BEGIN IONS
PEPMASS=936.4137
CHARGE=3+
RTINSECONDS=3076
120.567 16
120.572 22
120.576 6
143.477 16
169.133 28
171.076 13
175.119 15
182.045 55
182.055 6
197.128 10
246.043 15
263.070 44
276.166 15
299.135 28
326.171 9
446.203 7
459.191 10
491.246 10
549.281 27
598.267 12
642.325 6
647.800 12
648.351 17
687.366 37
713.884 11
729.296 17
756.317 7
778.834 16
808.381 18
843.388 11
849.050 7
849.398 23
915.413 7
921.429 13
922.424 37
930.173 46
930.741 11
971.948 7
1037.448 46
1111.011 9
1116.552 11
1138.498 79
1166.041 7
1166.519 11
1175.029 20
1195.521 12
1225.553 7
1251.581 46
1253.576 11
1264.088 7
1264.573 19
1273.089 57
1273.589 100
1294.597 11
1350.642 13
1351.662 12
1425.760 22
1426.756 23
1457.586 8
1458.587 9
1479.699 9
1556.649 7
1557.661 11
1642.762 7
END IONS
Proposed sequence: DM(+15.99)PVENYDK(+57.02)YEVLTDNC(+57.02)VC(+57.02)ITR
Estimated probability: 50%
Alternatives: DM(+15.99)PVENYD(+57.02)KYEVLTDNC(+57.02)VC(+57.02)ITR, probability 20%
Fragment ions under the best match:
169.133,internal-PV-CO
175.119,y1
197.128,internal-PV
263.070,b2
276.166,y2
326.171,internal-PVE
459.191,b4
549.281,y4
648.351,y5
729.296,b11^2+
778.834,b12^2+
808.381,y6
922.424,y7
930.741,parent-NH3^3+
971.948,y15^2+
1037.448,y8
1138.498,y9
1166.519,y18-NH3^2+
1175.029,y18^2+
1251.581,y10
1264.088,y20-H2O^2+
1264.573,y20-NH3^2+
1273.089,y20^2+
1273.589,y20^2+ 13C
1350.642,y11
1457.586,b11
1458.587,b11 13C
1479.699,y12
1556.649,b12
1557.661,b12 13C
1642.762,y13

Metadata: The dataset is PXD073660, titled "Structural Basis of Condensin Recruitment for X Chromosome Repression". The sample material stems from Caenorhabditis elegans. Sample details: treatment: BS3 cross-linking; dose: 0.5 mM BS3; extract: in-gel trypsin digest of cross-linked bands. Enzymatic digestion was performed using trypsin. MS instrument: Orbitrap Ascend.